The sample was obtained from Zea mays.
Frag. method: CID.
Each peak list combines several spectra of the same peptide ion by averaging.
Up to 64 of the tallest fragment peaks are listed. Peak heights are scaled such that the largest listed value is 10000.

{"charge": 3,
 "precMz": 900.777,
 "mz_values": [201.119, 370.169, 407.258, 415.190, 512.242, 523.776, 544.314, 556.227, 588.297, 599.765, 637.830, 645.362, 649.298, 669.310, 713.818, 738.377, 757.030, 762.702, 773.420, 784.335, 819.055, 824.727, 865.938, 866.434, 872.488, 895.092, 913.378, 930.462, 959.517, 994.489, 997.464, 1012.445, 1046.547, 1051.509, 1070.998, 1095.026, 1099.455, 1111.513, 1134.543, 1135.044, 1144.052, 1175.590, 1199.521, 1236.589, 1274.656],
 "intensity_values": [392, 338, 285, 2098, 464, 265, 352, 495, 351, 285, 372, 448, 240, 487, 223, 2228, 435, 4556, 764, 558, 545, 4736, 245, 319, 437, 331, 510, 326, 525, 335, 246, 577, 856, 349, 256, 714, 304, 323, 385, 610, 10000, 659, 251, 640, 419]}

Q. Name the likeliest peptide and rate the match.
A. DIWPSNQEIDEVVESSVQTHLFK (0.99)

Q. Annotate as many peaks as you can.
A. {"a2": 201.119, "y3": 407.258, "b3": 415.190, "b4": 512.242, "y9(2+)": 523.776, "y4": 544.314, "int(PSNQE)": 556.227, "y10(2+)": 588.297, "y11(2+)": 637.830, "y5": 645.362, "int(PSNQEI)": 669.310, "y20(3+)": 762.702, "y6": 773.420, "y21(3+)": 824.727, "y15(2+)": 865.938, "y15(2+)+i": 866.434, "y7": 872.488, "precursor-NH3(3+)": 895.092, "y16(2+)": 930.462, "y8": 959.517, "y17(2+)": 994.489, "y9": 1046.547, "y18(2+)": 1051.509, "y19(2+)": 1095.026, "y20-H2O(2+)": 1134.543, "y20-NH3(2+)": 1135.044, "y10": 1175.590, "y21(2+)": 1236.589, "y11": 1274.656}